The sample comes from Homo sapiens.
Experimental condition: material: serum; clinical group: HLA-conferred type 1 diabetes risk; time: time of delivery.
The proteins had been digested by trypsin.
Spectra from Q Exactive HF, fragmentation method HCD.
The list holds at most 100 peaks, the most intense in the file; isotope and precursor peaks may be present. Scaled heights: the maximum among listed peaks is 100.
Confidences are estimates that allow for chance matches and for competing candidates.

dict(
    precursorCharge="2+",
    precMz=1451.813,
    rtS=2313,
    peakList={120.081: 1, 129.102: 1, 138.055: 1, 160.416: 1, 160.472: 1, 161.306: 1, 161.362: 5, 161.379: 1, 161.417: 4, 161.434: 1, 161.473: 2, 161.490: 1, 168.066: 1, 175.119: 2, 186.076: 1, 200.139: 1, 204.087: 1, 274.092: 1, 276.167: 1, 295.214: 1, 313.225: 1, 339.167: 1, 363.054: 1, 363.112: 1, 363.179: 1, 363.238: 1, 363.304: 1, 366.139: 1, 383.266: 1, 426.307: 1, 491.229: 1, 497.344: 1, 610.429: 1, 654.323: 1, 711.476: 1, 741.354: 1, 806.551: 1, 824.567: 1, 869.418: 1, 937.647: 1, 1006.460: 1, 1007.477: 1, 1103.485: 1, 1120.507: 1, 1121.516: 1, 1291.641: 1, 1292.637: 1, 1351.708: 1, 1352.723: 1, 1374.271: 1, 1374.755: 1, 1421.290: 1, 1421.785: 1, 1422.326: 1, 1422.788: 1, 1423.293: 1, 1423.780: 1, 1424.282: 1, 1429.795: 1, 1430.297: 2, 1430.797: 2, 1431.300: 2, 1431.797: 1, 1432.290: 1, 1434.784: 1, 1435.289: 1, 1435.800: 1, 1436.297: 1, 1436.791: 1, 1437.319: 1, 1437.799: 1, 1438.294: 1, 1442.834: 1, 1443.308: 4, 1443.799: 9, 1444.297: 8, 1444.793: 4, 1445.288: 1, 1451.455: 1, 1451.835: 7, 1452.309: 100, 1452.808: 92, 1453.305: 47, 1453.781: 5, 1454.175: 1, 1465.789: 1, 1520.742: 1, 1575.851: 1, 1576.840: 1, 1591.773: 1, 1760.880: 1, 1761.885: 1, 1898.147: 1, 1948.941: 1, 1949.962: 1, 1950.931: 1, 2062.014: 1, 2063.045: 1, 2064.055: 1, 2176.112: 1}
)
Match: AKLIALTLLGMGLALFRNHQSSYQTR
Probability: 99%
Mods: none; Chemical formula: C130H216N38O35S; Calculated monoisotopic mass: 2901.6011 Da; Explained intensity: 11%; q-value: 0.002; Source protein: Serum paraoxonase/arylesterase 1 (PON1, P27169); Protein positions: 2-27; Species: Homo sapiens
Fragment matches: 120.081 (F immonium), 175.119 (y1+), 200.139 (b2+), 276.167 (y2+), 295.214 (b3-H2O+), 313.225 (b3+), 426.307 (b4+), 497.344 (b5+), 610.429 (b6+), 654.323 (y5+), 711.476 (b7+), 741.354 (y6+), 806.551 (b8-H2O+), 824.567 (b8+), 869.418 (y7+), 937.647 (b9+), 1006.460 (y8+), 1103.485 (y9-NH3+), 1120.507 (y9+), 1121.516 (y9+ isotope), 1443.308 (parent-NH3++), 1443.799 (parent-NH3++ isotope), 1444.297 (parent-NH3++ 2nd isotope), 1444.793 (parent-NH3++ 3rd isotope), 1760.880 (y15-NH3+), 1761.885 (y15-NH3+ isotope), 1948.941 (y17-NH3+), 2062.014 (y18-NH3+)